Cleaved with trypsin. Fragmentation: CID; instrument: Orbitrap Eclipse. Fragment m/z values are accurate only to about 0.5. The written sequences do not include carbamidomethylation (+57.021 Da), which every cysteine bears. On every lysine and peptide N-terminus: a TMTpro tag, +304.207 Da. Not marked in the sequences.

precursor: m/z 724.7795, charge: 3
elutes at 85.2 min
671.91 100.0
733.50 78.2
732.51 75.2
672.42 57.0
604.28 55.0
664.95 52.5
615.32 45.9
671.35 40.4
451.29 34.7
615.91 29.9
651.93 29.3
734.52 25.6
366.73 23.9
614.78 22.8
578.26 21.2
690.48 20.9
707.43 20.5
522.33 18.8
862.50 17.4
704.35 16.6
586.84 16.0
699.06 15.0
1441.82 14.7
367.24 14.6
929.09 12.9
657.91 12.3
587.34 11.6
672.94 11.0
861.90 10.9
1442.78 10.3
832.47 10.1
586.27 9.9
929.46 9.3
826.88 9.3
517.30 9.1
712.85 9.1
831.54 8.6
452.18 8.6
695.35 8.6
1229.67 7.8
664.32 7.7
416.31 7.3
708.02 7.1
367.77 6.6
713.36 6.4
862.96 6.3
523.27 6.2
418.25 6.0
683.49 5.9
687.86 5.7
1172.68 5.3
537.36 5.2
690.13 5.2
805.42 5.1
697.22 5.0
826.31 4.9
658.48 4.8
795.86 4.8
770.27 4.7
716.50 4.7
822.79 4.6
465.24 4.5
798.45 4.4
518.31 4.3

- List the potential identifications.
  LVGPSGEQVGIVPLAK 99%

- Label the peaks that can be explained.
  y1 = 451.29; y2 = 522.33; y4 = 732.51; y4 2+ = 366.73; y5 = 831.54; y5 2+ = 416.31; y11 2+ = 708.02; b1 = 418.25; b2 = 517.30; b9 2+ = 586.27; b15 2+ = 861.90; y11-H2O 2+ = 699.06; b10 2+ or y9 2+ = 614.78; b11 2+ or b4 = 671.35; y1 iso1 = 452.18; y2 iso1 = 523.27

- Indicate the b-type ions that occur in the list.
  b1, b2, b9 and b15.

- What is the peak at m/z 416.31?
  m/z 416.31 is y5 2+: the last 5 residues (VPLAK), charge 2+.

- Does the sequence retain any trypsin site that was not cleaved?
  There are none.